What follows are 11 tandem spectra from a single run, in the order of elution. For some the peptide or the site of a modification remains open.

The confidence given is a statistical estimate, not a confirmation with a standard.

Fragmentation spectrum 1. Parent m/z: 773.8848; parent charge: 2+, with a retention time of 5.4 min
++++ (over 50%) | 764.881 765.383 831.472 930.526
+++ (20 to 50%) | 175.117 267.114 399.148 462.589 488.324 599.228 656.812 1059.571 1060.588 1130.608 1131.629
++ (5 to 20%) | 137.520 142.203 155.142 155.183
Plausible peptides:
- EGETAEVEVDKGKR | probable
Modifications: none | Monoisotopic mass: 1545.7635 Da | Share of listed intensity explained: 61% | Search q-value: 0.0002 | Source protein: Pyruvate carboxylase (CPZ25_016565, A0A4V1GMD1) | Organism: Eubacterium maltosivorans | Neutral mass: 1545.755 Da
Matched peaks: y_1 = 175.117, b_4-H2O = 399.148, y_4 = 488.324, b_6-H2O = 599.228, parent-H2O²⁺ = 764.881, parent-H2O²⁺ M+1 = 765.383, y_8 = 930.526, y_9 = 1059.571, y_10 = 1130.608

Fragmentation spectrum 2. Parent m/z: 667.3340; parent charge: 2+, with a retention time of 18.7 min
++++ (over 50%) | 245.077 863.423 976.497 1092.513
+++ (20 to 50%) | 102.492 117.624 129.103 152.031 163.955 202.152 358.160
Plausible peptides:
- DEILGTTNDSLR | probable
Modifications: none | Monoisotopic mass: 1332.6521 Da | Share of listed intensity explained: 51% | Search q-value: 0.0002 | Source protein: Peptidase M16 (CPZ25_006510, A0A4P9C6H6) | Organism: Eubacterium maltosivorans | Neutral mass: 1332.653 Da
Matched peaks: b_2 = 245.077, b_3 = 358.160, y_8 = 863.423, y_9 = 976.497

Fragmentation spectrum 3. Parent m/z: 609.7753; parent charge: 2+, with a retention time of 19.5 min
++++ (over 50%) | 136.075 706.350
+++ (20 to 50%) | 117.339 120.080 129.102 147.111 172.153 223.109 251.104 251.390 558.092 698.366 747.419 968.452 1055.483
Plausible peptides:
- YSFDTMNNVK | probable
Modifications: none | Monoisotopic mass: 1217.5387 Da | Share of listed intensity explained: 72% | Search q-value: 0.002 | Source protein: Lon protease (lon, A0A4P9CDE1) | Organism: Eubacterium maltosivorans | Neutral mass: 1217.536 Da
Matched peaks: F immonium = 120.080, y_1-H2O = 129.102, Y immonium = 136.075, y_1 = 147.111, a_2 = 223.109, b_2 = 251.104, y_6 = 706.350, y_8 = 968.452, y_9 = 1055.483

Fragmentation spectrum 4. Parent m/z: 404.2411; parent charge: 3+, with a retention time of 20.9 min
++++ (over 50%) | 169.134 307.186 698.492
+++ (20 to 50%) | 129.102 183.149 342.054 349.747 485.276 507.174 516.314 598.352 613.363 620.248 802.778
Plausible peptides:
- AKDLGLPIVER | probable
Modifications: none | Monoisotopic mass: 1209.7081 Da | Share of listed intensity explained: 33% | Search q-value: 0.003 | Source protein: UDP-N-acetylmuramate--L-alanine ligase (murC, A0A4P9C9Y5) | Organism: Eubacterium maltosivorans | Neutral mass: 1209.701 Da
Matched peaks: y_5²⁺ = 307.186, b_5 = 485.276, y_4 = 516.314, b_6 = 598.352, y_5 = 613.363

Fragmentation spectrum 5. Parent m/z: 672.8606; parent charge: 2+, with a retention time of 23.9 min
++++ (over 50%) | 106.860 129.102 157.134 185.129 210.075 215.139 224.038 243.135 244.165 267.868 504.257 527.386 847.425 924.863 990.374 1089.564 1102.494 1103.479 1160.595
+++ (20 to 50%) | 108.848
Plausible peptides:
- ALAEILTEHGYK | probable
Modifications: none | Monoisotopic mass: 1343.7085 Da | Share of listed intensity explained: 41% | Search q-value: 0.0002 | Source protein: XRE family transcriptional regulator (CPZ25_006885, A0A4P9C6M6) | Organism: Eubacterium maltosivorans | Neutral mass: 1343.707 Da
Matched peaks: y_1-H2O = 129.102, a_2 = 157.134, b_2 = 185.129, y_4 = 504.257, y_7 = 847.425, y_9 = 1089.564, y_10 = 1160.595

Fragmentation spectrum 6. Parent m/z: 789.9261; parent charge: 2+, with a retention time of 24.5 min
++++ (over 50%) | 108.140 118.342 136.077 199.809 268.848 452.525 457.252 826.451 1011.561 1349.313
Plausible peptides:
- SAYFVGKPNPLMVR | possible
Neutral mass: 1577.838 Da
Matched peaks: Y immonium = 136.077, y_7 = 826.451, y_9 = 1011.561

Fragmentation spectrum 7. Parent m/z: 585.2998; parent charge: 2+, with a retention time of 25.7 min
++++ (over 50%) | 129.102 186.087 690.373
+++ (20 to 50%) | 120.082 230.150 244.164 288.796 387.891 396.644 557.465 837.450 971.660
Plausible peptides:
- ANFFGISANTK | probable
Modifications: none | Monoisotopic mass: 1168.5877 Da | Share of listed intensity explained: 64% | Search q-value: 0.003 | Source protein: Carbohydrate kinase (CPZ25_015155, A0A4P9CAK0) | Organism: Eubacterium maltosivorans | Neutral mass: 1168.585 Da
Matched peaks: F immonium = 120.082, y_1-H2O = 129.102, b_2 = 186.087, y_2-H2O = 230.150, y_7 = 690.373, y_8 = 837.450

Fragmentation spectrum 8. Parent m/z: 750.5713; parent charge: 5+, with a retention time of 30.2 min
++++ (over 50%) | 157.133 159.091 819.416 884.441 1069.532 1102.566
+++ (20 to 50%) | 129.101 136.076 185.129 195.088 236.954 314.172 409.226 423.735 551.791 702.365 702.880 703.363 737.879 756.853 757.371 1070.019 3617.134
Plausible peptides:
- ALEMKPLETQENQVANWEYATTVPVKDDRMNK | possible
Neutral mass: 3747.820 Da
Matched peaks: y_1-H2O = 129.101, Y immonium = 136.076, a_2 = 157.133, W immonium = 159.091, b_2 = 185.129, b_3 = 314.172, y_9²⁺ = 551.791, y_12²⁺ = 702.365, y_13²⁺ = 737.879, y_14²⁺ = 819.416, y_18²⁺ = 1069.532, y_9 = 1102.566

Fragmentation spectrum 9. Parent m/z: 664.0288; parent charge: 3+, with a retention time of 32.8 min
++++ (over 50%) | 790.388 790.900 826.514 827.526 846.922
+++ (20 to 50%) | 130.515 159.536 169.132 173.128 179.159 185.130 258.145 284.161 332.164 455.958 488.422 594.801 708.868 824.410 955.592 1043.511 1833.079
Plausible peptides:
- LAILYLDSDDDAAAIVRR | probable
Modifications: none | Monoisotopic mass: 1989.0531 Da | Share of listed intensity explained: 25% | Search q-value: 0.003 | Source protein: KR domain-containing protein (CPZ25_003845, A0A4P9C4X2) | Organism: Eubacterium maltosivorans | Neutral mass: 1989.065 Da
Matched peaks: b_2 = 185.130, y_11²⁺ = 594.801, y_13²⁺ = 708.868, y_14²⁺ = 790.388, y_15²⁺ = 846.922

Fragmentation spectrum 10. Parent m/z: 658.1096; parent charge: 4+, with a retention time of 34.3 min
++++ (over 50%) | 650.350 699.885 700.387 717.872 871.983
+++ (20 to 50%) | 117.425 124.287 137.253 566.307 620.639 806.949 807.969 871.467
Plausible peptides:
- LFKDGEVVETLVGLRPESELRDK | possible
Neutral mass: 2628.409 Da
Matched peaks: y_11²⁺ = 650.350, y_12²⁺ = 699.885, y_12²⁺ M+1 = 700.387, y_14²⁺ = 806.949, y_15²⁺ = 871.467

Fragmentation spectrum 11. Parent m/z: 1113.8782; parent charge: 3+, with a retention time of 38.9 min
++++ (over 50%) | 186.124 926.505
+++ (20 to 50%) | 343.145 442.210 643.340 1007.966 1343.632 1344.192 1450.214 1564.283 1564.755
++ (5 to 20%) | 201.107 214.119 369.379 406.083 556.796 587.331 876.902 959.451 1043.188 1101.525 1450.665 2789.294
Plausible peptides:
- NVPMNVGGGPLYGHSALGEDYVWPELAVNGAR | possible
Neutral mass: 3338.613 Da
Matched peaks: a_2 = 186.124, b_2 = 214.119, PMN internal = 343.145, b_4 = 442.210, y_10²⁺ = 556.796, y_6 = 587.331, y_9 = 926.505

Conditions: Sample source (organism): Eubacterium maltosivorans. Conditions of this sample: material: cells; medium: basal medium with 2.5 g/L peptone and 2.5 g/L yeast extract; time: late exponential phase. The digestion used trypsin. Spectra were acquired by HCD fragmentation; the instrument was Orbitrap Exploris 480.